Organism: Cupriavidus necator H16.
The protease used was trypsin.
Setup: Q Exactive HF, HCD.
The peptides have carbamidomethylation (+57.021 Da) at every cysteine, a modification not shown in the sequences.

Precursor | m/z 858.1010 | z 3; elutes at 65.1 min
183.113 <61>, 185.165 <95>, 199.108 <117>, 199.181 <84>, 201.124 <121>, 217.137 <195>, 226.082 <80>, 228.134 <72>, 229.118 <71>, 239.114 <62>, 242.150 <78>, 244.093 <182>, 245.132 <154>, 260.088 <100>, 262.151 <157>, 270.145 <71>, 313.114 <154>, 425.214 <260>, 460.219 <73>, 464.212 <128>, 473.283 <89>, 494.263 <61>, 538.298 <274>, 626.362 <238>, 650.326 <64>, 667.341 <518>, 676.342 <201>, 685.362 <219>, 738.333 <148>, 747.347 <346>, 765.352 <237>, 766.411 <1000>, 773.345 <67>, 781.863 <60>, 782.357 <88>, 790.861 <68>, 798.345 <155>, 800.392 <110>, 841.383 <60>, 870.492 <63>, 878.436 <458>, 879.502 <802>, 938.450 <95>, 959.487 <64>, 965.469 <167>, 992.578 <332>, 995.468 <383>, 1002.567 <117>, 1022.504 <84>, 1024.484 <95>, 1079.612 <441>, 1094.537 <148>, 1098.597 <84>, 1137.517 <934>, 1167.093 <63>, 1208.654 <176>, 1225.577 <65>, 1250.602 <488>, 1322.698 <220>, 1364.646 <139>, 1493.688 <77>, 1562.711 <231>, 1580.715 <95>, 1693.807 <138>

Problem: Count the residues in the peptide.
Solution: It contains 23 residues.

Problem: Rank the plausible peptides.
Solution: (-17.03)-QVPDRADISGDINESLIVELYSR (confidence 99%)

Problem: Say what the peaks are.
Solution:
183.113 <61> [a2], 185.165 <95> [n/a], 199.108 <117> [n/a], 199.181 <84> [n/a], 201.124 <121> [int. IS], 217.137 <195> [n/a], 226.082 <80> [int. NE-H2O], 228.134 <72> [int. IN], 229.118 <71> [int. DI], 239.114 <62> [n/a], 242.150 <78> [n/a], 244.093 <182> [int. NE], 245.132 <154> [n/a], 260.088 <100> [int. SGD], 262.151 <157> [y2], 270.145 <71> [n/a], 313.114 <154> [n/a], 425.214 <260> [y3], 460.219 <73> [n/a], 464.212 <128> [n/a], 473.283 <89> [n/a], 494.263 <61> [n/a], 538.298 <274> [y4], 626.362 <238> [n/a], 650.326 <64> [b6], 667.341 <518> [y5], 676.342 <201> [n/a], 685.362 <219> [n/a], 738.333 <148> [n/a], 747.347 <346> [b14++], 765.352 <237> [b7], 766.411 <1000> [y6], 773.345 <67> [n/a], 781.863 <60> [b15-H2O++], 782.357 <88> [b15-NH3++], 790.861 <68> [b15++], 798.345 <155> [n/a], 800.392 <110> [n/a], 841.383 <60> [n/a], 870.492 <63> [n/a], 878.436 <458> [b8], 879.502 <802> [y7], 938.450 <95> [n/a], 959.487 <64> [n/a], 965.469 <167> [b9], 992.578 <332> [y8], 995.468 <383> [n/a], 1002.567 <117> [n/a], 1022.504 <84> [n/a], 1024.484 <95> [n/a], 1079.612 <441> [y9], 1094.537 <148> [n/a], 1098.597 <84> [n/a], 1137.517 <934> [b11], 1167.093 <63> [n/a], 1208.654 <176> [y10], 1225.577 <65> [n/a], 1250.602 <488> [b12], 1322.698 <220> [y11], 1364.646 <139> [b13], 1493.688 <77> [b14], 1562.711 <231> [b15-H2O], 1580.715 <95> [b15], 1693.807 <138> [b16]

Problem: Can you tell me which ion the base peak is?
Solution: The signal at m/z 766.411 corresponds to y6, namely the last 6 residues (VELYSR), charge 1+.

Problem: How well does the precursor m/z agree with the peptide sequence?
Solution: Calculation gives m/z 858.1012, hence an error of -0.2 ppm.